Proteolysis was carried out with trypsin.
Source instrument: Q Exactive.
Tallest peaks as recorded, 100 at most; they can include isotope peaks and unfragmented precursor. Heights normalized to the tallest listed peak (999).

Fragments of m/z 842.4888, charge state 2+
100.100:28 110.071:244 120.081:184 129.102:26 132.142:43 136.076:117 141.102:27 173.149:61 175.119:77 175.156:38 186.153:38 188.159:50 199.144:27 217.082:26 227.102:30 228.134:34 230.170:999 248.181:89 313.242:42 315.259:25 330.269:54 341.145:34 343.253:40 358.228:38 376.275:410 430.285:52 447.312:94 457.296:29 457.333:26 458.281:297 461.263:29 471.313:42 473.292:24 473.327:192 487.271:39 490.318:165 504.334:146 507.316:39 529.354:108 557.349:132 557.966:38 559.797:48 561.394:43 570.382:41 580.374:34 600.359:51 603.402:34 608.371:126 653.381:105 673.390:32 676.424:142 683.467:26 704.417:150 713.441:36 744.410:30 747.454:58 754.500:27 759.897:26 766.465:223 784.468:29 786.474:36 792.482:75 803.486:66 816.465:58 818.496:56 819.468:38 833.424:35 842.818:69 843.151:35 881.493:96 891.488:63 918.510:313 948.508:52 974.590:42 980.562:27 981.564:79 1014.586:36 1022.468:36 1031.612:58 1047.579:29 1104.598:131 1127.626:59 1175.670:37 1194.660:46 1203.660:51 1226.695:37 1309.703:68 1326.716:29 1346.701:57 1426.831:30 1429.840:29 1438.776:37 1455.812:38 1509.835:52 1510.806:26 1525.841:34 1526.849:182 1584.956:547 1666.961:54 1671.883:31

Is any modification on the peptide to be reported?
Yes. Reportable: a TMT 6/10/11-plex tag on the N-terminus, succinylation on K1 and a TMT 6/10/11-plex tag on K9.

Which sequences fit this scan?
[TMT6plex]-K[Succinyl]VFVDLYNK[TMT6plex]
Match confidence: 90%

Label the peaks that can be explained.
m/z 120.081: F immonium
m/z 136.076: Y immonium
m/z 230.170: cleaved tag
m/z 376.275: y1
m/z 430.285: a1
m/z 458.281: b1
m/z 473.292: y2-NH3
m/z 490.318: y2
m/z 529.354: a2
m/z 557.349: b2
m/z 653.381: y3
m/z 676.424: a3
m/z 704.417: b3
m/z 766.465: y4
m/z 803.486: b4
m/z 881.493: y5
m/z 918.510: b5
m/z 980.562: y6
m/z 1127.626: y7
m/z 1194.660: b7
m/z 1226.695: y8

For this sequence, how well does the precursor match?
Error in ppm: -1.1 (calculated m/z 842.4897).

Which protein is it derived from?
Valine--tRNA ligase (valS, Q931Q1), residues 156 to 164.

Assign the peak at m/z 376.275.
The signal at m/z 376.275 corresponds to y1, namely the last residue (K), charge 1+.